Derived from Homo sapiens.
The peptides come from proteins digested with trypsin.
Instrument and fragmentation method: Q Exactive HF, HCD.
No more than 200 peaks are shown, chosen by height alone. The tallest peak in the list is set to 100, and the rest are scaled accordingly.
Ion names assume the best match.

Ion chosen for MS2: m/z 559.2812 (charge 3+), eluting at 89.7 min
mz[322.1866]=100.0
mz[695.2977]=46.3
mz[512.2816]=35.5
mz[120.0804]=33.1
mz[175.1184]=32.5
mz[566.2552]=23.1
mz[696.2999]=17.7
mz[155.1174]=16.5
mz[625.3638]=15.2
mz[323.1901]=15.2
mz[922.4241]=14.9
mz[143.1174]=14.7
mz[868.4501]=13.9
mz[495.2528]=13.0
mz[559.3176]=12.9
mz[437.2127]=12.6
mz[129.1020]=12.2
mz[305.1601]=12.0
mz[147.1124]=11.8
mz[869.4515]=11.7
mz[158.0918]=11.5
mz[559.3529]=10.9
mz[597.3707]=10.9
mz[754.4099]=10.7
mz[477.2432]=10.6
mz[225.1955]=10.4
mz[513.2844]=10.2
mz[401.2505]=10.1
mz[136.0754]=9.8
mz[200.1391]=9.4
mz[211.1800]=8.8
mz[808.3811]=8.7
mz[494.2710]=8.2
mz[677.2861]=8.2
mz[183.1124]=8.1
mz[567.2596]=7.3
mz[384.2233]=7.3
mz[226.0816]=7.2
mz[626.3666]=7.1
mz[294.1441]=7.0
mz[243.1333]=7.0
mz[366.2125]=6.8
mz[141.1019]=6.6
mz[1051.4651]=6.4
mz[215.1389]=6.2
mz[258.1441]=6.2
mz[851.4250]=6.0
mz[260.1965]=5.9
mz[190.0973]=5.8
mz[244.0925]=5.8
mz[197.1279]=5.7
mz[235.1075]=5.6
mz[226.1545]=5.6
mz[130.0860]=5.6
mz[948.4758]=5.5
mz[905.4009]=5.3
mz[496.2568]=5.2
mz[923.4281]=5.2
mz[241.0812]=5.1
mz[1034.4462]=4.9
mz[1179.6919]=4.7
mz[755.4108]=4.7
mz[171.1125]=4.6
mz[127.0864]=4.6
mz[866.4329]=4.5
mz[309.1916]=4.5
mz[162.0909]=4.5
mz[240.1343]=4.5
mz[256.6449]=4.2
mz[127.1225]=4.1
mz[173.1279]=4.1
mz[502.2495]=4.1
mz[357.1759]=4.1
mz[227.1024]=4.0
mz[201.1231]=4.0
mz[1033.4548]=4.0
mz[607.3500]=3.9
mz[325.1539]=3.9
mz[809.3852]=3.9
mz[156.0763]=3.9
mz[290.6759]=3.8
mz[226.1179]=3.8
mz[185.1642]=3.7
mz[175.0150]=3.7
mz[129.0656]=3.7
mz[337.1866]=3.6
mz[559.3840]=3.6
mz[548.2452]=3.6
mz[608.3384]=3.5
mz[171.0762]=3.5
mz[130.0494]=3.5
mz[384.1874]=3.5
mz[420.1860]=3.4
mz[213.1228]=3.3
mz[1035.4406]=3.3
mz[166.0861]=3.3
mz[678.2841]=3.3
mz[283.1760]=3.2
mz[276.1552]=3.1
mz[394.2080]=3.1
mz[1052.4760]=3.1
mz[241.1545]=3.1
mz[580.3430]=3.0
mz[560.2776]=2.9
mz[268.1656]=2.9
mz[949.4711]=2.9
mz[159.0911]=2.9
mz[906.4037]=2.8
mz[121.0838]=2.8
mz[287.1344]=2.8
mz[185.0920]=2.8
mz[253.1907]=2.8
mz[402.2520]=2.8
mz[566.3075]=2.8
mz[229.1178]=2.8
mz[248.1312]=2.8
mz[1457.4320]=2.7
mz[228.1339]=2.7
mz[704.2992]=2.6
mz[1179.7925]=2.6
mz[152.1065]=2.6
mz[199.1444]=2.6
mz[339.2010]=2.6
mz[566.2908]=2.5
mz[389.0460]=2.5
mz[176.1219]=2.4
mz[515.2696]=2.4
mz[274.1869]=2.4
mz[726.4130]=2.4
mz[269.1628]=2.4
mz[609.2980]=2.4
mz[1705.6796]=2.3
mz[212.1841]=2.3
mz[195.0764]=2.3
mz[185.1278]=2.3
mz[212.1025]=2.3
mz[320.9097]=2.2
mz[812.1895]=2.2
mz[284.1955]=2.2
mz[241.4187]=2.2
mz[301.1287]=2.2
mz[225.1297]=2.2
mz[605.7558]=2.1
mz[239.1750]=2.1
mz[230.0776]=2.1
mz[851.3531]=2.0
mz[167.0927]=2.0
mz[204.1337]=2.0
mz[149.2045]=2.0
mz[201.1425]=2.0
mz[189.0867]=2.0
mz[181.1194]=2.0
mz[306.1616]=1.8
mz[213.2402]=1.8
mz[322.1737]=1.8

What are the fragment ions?
175.1184,y1
322.1866,y2
437.2127,y3
566.2552,y4
695.2977,y5
808.3811,y6
922.4241,y7
1051.4651,y8
155.1174,b1
226.1545,b2
283.1760,b3
384.2233,b4
512.2816,b5
256.6449,b5++
625.3638,b6
754.4099,b7
868.4501,b8
158.0918,y1-NH3
305.1601,y2-NH3
420.1860,y3-NH3
548.2452,y4-H2O
677.2861,y5-H2O
905.4009,y7-NH3
1033.4548,y8-H2O
1034.4462,y8-NH3
366.2125,b4-H2O
494.2710,b5-H2O
495.2528,b5-NH3
248.1312,b5-NH3++
607.3500,b6-H2O
608.3384,b6-NH3
851.4250,b8-NH3
127.1225,a1
597.3707,a6
726.4130,a7
129.0656,internal-AG
200.1391,internal-NI-CO
215.1389,internal-IE-CO
226.0816,internal-EN-H2O
228.1339,internal-NI
243.1333,internal-IE
244.0925,internal-EN
287.1344,internal-GTQ
357.1759,internal-IEN
120.0804,F immonium
121.0838,F immonium isotope
176.1219,y1 isotope
201.1425,internal-NI-CO isotope
306.1616,y2-NH3 isotope
323.1901,y2 isotope
496.2568,b5-NH3 isotope
513.2844,b5 isotope
567.2596,y4 isotope
626.3666,b6 isotope
678.2841,y5-H2O isotope
696.2999,y5 isotope
755.4108,b7 isotope
809.3852,y6 isotope
869.4515,b8 isotope
906.4037,y7-NH3 isotope
923.4281,y7 isotope
1035.4406,y8-NH3 isotope
1052.4760,y8 isotope

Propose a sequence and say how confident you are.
{"(+26)-KAGTQIENIEEDFR": "85%"}